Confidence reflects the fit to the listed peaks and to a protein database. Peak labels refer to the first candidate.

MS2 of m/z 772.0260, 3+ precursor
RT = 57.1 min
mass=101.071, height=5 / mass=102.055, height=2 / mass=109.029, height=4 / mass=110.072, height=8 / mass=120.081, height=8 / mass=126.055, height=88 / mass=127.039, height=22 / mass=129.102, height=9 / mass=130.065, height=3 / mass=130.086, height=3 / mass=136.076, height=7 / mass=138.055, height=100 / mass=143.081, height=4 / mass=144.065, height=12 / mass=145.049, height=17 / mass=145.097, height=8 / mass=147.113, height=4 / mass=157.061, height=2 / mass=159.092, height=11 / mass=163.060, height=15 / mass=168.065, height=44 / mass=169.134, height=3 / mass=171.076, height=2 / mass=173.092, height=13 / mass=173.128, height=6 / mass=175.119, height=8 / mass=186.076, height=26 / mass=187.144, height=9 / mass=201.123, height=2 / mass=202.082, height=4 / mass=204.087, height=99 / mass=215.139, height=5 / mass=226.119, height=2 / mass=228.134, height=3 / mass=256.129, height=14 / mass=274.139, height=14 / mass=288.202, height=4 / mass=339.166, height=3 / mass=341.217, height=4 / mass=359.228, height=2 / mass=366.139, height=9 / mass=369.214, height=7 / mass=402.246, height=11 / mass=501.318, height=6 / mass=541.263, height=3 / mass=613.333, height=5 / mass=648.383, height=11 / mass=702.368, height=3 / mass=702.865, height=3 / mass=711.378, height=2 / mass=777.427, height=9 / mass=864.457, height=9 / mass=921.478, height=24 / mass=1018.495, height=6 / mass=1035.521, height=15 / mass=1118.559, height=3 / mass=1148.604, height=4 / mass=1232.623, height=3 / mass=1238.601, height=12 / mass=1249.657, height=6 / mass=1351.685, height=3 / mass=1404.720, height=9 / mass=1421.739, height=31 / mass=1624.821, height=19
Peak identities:
| m/z | ion |
|---|---|
| 175.119 | y1 |
| 288.202 | y2 |
| 402.246 | y3 |
| 501.318 | y4 |
| 648.383 | y5 |
| 777.427 | y6 |
| 864.457 | y7 |
| 921.478 | y8 |
| 1035.521 | y9 |
| 1148.604 | y10 |
| 1249.657 | y11 |
| 173.092 | b2 |
| 274.139 | b3 |
| 1018.495 | y9-NH3 |
| 1232.623 | y11-NH3 |
| 256.129 | b3-H2O |
| 369.214 | b4-H2O |
| 541.263 | b6-NH3 |
| 145.097 | a2 |
| 138.055 | ox HexNAc fragment |
| 144.065 | ox HexNAc fragment |
| 168.065 | ox HexNAc-2H2O |
| 186.076 | ox HexNAc-H2O |
| 204.087 | ox HexNAc |
| 366.139 | ox HexHexNAc |
| 711.378 | Y0^2 |
| 1421.739 | Y0 |
| 1624.821 | Y1 |
| 187.144 | internal TI-CO |
| 215.139 | internal TI |
| 228.134 | internal IN |
| 102.055 | imm. E |
| 120.081 | imm. F |
Sequence: TATIN(+892.32)GSEFVNLR, 90%
Modifications: an N-glycan of composition HexNAc2Hex3 on N5
Theoretical neutral mass: 2313.0483 Da
Bond coverage: 11 of 12
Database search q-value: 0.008
Measured neutral mass: 2313.056 Da

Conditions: Sample from Drosophila melanogaster. The peptides come from proteins digested with trypsin. Instrument and fragmentation method: Q Exactive, HCD.